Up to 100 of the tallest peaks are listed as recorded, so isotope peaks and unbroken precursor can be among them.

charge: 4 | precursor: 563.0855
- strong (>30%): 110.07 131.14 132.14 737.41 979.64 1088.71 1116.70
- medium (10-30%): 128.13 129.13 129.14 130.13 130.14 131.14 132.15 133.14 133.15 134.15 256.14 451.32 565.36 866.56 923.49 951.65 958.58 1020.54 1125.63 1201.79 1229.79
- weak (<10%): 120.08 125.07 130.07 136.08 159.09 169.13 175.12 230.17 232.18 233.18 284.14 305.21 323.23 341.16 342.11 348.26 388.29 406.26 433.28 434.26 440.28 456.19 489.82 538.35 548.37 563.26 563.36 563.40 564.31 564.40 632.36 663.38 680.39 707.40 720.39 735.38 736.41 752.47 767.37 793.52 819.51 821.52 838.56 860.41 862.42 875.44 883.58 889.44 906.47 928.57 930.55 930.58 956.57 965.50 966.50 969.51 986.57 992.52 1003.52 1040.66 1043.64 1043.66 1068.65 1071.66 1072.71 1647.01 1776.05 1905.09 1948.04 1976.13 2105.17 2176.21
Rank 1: [+304.2071]-EK[+304.2071]LHIPWGDNK[+304.2071]
Confidence in the match: 0.99
Molecular formula: C85[13C]21H168N20[15N]6O26
Calculated mass: 2248.3150 Da
Intensity explained: 77%
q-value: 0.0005
Protein: Guanine nucleotide-binding protein subunit alpha-13 (Gna13, Q6Q7Y5)
Location: 104-114
Measured neutral mass: 2248.313 Da
Order taken from the database: none
Matched peaks: y1 +K[+304.2071] at 451.32 | y2 +N at 565.36 | y3 +D at 680.39 | y4 +G at 737.41 | y5 +W at 923.49 | y6 +P at 1020.54 | b1 +[+304.2071]-E at 434.26 | b2 +K[+304.2071] at 866.56 | b3 +L at 979.64 | b4 +H at 1116.70 | b5 +I at 1229.79 | y4-NH3 at 720.39 | y5-NH3 at 906.47 | y6-NH3 at 1003.52 | a1 at 406.26 | a2 at 838.56 | a3 at 951.65 | a4 at 1088.71 | a5 at 1201.79 | internal PW-CO at 256.14 | internal PW at 284.14 | internal PWG at 341.16 | internal PWGD at 456.19 | Imm-H at 110.07 | Imm-W at 159.09 | cleaved tag at 305.21 | tag reporter at 128.13 | tag reporter at 129.13 | tag reporter at 129.14 | tag reporter at 130.13 | tag reporter at 130.14 | tag reporter at 131.14 | tag reporter at 131.14 | tag reporter at 132.14 | tag reporter at 132.15 | tag reporter at 133.14 | tag reporter at 133.15 | tag reporter at 134.15

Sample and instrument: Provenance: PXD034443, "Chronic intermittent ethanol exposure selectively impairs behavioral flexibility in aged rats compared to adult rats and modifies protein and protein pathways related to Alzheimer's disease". Sample organism: Rattus norvegicus. Recorded for this sample: material: hippocampus; time: aged (70 weeks old at start); tmt mix: ethanol gavage and water gavage rats; fraction: 13. The digestion used trypsin. For these measurements the instrument was Q Exactive HF.